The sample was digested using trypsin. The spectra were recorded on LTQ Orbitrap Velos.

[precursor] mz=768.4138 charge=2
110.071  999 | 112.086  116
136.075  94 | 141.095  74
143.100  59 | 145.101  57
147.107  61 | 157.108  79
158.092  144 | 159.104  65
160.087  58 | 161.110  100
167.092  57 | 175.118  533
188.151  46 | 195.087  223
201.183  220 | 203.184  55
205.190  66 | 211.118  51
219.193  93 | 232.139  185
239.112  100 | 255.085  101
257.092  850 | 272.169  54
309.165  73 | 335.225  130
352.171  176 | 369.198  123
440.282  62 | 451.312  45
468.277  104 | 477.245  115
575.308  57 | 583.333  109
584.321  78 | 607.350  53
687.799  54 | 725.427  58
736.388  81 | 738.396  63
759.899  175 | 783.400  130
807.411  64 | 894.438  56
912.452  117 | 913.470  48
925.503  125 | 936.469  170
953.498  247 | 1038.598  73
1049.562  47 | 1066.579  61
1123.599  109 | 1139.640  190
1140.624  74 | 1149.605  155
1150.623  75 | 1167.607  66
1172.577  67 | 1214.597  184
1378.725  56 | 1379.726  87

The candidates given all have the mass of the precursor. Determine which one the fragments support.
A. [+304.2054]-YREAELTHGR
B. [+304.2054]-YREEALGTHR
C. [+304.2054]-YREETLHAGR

Best fit: A
Matched b and y ions: 11 for A, 9 for B and 5 for C.

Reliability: very high
Ions assigned: 110.071 (H immonium), 112.086 (R-NH3 immonium), 136.075 (Y immonium), 157.108 (y1-H2O), 158.092 (y1-NH3), 167.092 (int HG-CO), 175.118 (y1), 195.087 (int HG), 211.118 (int TH-CO), 232.139 (y2), 239.112 (int TH), 352.171 (y3-NH3), 369.198 (y3), 440.282 (a1), 468.277 (b1), 477.245 (b5++), 575.308 (b7-H2O++), 583.333 (y5), 584.321 (b7++), 607.350 (b2-NH3), 725.427 (a3), 736.388 (b3-NH3), 759.899 (parent-NH3++), 783.400 (y7), 894.438 (y8-H2O), 912.452 (y8), 925.503 (a5), 936.469 (b5-NH3), 953.498 (b5), 1049.562 (b6-NH3), 1066.579 (b6), 1149.605 (b7-H2O)